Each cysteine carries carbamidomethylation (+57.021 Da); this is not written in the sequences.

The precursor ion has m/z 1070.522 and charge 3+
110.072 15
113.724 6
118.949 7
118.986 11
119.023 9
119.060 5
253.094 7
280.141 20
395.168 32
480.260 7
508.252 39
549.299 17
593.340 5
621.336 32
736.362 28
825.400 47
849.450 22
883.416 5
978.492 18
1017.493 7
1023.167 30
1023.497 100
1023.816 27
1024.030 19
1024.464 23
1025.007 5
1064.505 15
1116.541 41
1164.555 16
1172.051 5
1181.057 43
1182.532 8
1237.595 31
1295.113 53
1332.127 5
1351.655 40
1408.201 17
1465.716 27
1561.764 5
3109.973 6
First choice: AAHDLLDIEGEPALDCRPIQETTDSISSR
Reliability: fairly high
Matched intensity: 83%
Protein match: Microtubule-actin cross-linking factor 1, isoforms 1/2/3/4 (Macf1, Q9QXZ0)
Protein positions: 4026-4054
Measured neutral mass: 3208.544 Da
Residues whose order the peaks leave open: G10-E11, P12-D15, C16-D24, S25-R29
What each peak is:
110.072,imm. H
253.094,int HD
280.141,b3
395.168,b4
480.260,a5
508.252,b5
549.299,y5
593.340,a6
621.336,b6
736.362,b7
825.400,y14(2+)
849.450,b8
978.492,b9
1017.493,b10-H2O
1023.167,y27(3+)
1023.497,y18(2+)
1064.505,parent-H2O(3+)
1116.541,y20(2+)
1164.555,b11
1172.051,y21-H2O(2+)
1181.057,y21(2+)
1237.595,y22(2+)
1295.113,y23(2+)
1351.655,y24(2+)
1408.201,y25(2+)
1465.716,y26(2+)

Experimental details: Sample organism: Mus musculus. The sample: material: primary myoblasts; genotype: floxed control (Tnf flox); time: 2 days differentiation; extract: cytoplasmic protein fraction. Proteolysis: trypsin. These are HCD spectra acquired on Orbitrap Exploris 480.